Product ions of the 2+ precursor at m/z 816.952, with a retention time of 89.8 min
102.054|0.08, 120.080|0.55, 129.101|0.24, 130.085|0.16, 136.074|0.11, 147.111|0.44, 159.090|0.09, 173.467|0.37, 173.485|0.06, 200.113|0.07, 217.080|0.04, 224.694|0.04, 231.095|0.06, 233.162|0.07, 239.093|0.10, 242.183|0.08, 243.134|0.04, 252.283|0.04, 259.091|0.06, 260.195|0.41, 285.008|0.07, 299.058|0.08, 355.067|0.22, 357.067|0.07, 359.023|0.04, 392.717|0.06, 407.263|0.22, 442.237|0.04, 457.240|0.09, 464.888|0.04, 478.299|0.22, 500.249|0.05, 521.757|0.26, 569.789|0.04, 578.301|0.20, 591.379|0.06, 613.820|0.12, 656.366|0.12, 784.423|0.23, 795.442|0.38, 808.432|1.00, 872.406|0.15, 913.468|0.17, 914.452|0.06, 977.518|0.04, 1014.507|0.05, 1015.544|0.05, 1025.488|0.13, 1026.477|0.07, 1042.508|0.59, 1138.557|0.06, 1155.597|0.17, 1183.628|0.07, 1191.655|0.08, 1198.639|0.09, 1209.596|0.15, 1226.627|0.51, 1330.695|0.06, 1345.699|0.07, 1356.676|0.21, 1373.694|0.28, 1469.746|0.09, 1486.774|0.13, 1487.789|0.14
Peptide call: [Carbamyl]-RIETLQEEIAFLK (0.30)
Matched peaks:
102.05: immonium E
120.08: immonium F
129.10: y1-H2O
130.09: y1-NH3
147.11: y1
200.11: b1
231.10: internal-ET
242.18: y2-H2O
243.13: internal-IE
259.09: internal-EE
260.20: y2
392.72: b6^2+
407.26: y3
442.24: b3
457.24: b7^2+
478.30: y4
521.76: b8^2+
569.79: b9-NH3^2+
578.30: b9^2+
591.38: y5
613.82: b10^2+
656.37: b5
784.42: b6
808.43: precursor-NH3^2+
913.47: b7
977.52: y8
1014.51: a8
1025.49: b8-NH3
1042.51: b8
1138.56: b9-NH3
1155.60: b9
1191.66: y10
1198.64: a10
1209.60: b10-NH3
1226.63: b10
1345.70: a11
1356.68: b11-NH3
1373.69: b11
1469.75: b12-NH3
1486.77: b12
1487.79: b12 M+1

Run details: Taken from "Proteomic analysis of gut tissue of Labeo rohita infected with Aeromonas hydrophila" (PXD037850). The sample was prepared from Labeo rohita. Proteomic comparison of intestine tissue of Labeo rohita (rohu) infected with Aeromonas hydrophila versus PBS-injected controls, sampled 48 hours after challenge. Label-free discovery proteomics on four pooled samples per group, with targeted SRM validation. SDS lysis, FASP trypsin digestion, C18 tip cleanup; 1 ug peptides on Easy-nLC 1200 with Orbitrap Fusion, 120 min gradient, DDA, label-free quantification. Conditions of this sample: material: intestine tissue; treatment: vehicle (PBS injection); time: 48 hours post infection. Proteolysis: trypsin. Run on Orbitrap Fusion, fragmented with HCD.